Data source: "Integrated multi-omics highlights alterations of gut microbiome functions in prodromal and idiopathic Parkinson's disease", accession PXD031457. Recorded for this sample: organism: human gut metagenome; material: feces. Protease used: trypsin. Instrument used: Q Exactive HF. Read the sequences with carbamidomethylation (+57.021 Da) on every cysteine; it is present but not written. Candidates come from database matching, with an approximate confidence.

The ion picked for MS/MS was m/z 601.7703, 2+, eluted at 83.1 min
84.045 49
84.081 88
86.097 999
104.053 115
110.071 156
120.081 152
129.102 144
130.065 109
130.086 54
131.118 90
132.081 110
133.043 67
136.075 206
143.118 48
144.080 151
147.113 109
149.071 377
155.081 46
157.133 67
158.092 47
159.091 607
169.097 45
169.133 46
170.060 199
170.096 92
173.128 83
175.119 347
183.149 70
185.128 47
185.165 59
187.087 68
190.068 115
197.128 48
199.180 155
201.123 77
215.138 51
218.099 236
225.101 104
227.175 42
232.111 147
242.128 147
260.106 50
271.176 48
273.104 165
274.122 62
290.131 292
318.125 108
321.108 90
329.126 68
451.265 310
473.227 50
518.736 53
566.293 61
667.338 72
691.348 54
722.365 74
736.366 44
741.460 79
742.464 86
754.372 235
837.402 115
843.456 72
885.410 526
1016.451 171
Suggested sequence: WMMSTDYLR, 0.99
Molecular formula: C53H79N13O15S2; Precursor error: +0.0 ppm; Share of listed intensity explained: 47%; Backbone bonds with an ion: 7 of 8; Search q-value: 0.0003; Neutral mass: 1201.526 Da
Annotation:
- 86.097: immonium L/I
- 104.053: immonium M
- 136.075: immonium Y
- 158.092: y1-NH3+
- 159.091: immonium W
- 175.119: y1+
- 271.176: y2-NH3+
- 290.131: a2+
- 318.125: b2+
- 451.265: y3+
- 566.293: y4+
- 667.338: y5+
- 736.366: y6-H2O+
- 754.372: y6+
- 885.410: y7+
- 1016.451: y8+